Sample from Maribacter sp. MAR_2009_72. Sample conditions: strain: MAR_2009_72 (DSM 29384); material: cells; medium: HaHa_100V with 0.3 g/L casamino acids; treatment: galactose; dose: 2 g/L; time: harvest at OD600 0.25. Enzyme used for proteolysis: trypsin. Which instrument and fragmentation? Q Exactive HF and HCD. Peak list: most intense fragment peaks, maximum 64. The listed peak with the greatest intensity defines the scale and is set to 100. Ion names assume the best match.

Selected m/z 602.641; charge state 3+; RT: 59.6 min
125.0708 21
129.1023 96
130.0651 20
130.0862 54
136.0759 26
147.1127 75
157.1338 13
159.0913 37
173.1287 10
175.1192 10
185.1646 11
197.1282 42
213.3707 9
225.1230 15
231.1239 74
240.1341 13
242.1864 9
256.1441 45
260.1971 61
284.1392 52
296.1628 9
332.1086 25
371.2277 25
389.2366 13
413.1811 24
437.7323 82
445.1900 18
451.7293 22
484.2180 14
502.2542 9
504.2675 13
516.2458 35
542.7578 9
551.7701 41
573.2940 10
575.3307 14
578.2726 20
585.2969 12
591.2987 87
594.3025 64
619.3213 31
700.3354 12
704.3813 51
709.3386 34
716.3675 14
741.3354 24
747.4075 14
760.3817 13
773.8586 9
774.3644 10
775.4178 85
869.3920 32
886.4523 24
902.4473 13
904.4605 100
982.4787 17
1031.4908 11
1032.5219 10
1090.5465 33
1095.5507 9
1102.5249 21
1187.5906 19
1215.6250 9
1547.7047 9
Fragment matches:
ion	m/z
y1 +K	147.1127
y2 +I	260.1971
y3 +E	389.2366
y4 +D	504.2675
y5 +S	591.2987
y6 +L	704.3813
y7 +A	775.4178
y8 +E	904.4605
y9 +W	1090.5465
y10 +P	1187.5906
y10(2+)	594.3025
b2 +(-17.03)-QL	225.1230
b5 +EKH	619.3213
b6 +P	716.3675
b7 +W	902.4473
b7(2+)	451.7293
b8 +E	1031.4908
b8(2+)	516.2458
b9 +A	1102.5249
b9(2+)	551.7701
b10 +L	1215.6250
b12(2+) +SD	709.3386
b13(2+) +E	773.8586
y1-H2O	129.1023
y1-NH3	130.0862
y2-H2O	242.1864
y3-H2O	371.2277
y5-H2O	573.2940
y8-H2O	886.4523
y10-H2O(2+)	585.2969
b9-H2O(2+)	542.7578
b12-H2O(2+)	700.3354
a2	197.1282
internal-PW-CO	256.1441
internal-PW	284.1392
internal-SDE	332.1086
internal-PWE	413.1811
internal-LSDE	445.1900
internal-PWEA	484.2180
imm. W	159.0913
b13(2+) isotope	774.3644
Assignment: (-17.03)-QLEKHPWEALSDEIK 0.99
Monoisotopic mass: 1804.8996 Da; Matched intensity: 75%; Bond coverage: 11 of 14; Measured neutral mass: 1804.901 Da; Residues the ladder does not order: Q1-L2, E3-H5
Further peaks fit a co-eluting peptide: GQTGQQLLLGAYSAMNR/3 at m/z 603.31, with y1 175.1192, y5 578.2726, y6 741.3354, y8 869.3920, y9 982.4787